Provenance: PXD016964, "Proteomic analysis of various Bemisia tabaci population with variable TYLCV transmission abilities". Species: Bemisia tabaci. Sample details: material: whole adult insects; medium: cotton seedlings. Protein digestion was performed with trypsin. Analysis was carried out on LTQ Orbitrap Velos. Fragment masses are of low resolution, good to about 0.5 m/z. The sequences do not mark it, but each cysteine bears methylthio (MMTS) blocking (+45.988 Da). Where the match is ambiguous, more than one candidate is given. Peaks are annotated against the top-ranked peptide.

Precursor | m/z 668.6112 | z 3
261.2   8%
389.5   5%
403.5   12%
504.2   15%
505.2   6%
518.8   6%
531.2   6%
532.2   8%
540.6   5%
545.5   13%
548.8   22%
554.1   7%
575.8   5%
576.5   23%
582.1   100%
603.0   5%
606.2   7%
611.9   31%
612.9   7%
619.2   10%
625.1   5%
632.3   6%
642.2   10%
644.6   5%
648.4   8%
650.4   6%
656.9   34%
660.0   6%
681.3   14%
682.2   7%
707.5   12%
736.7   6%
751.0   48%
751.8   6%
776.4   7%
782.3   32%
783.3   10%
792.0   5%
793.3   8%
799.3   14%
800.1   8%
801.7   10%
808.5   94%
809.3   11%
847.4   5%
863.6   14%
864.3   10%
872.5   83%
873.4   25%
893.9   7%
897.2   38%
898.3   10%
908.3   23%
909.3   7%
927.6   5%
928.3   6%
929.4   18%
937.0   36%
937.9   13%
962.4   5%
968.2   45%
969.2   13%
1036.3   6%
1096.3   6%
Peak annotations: y5 = 532.2; y6 +C = 681.3; y7 +T = 782.3; y8 +D = 897.2; y9 +A = 968.2; y10 +K = 1096.3; y10++ = 548.8; y11++ +D = 606.2; y13++ +AM = 707.5; y14++ +S = 751.0; y15++ +D = 808.5; y16++ +K = 872.5; y16+++ = 582.1; y17++ +E = 937.0; b2 +ME = 261.2; b4 +KD = 504.2; b7 +SAM = 793.3; b8 +D = 908.3; b9 +K = 1036.3; b9++ = 518.8; b11++ +AD = 611.9; b13++ +TC = 736.7; b14++ +E = 801.7; b16++ +GQ = 893.9; b17++ +A = 929.4; y15-H2O++ = 799.3; y16-H2O++ = 863.6; b10-H2O++ = 545.5; b4 M+1 = 505.2; y6 M+1 = 682.2; y7 M+1 = 783.3; y8 M+1 = 898.3; b8 M+1 = 909.3; y9 M+1 = 969.2
Suggested sequence: MEKDSAMDKADTCEGQAK (0.99)
Modified residues: only the fixed ones; Chemical formula: C77H130N22O32S4; Monoisotopic mass: 2002.8104 Da; Order not fixed by the main ion series: A6-M7, G15-Q16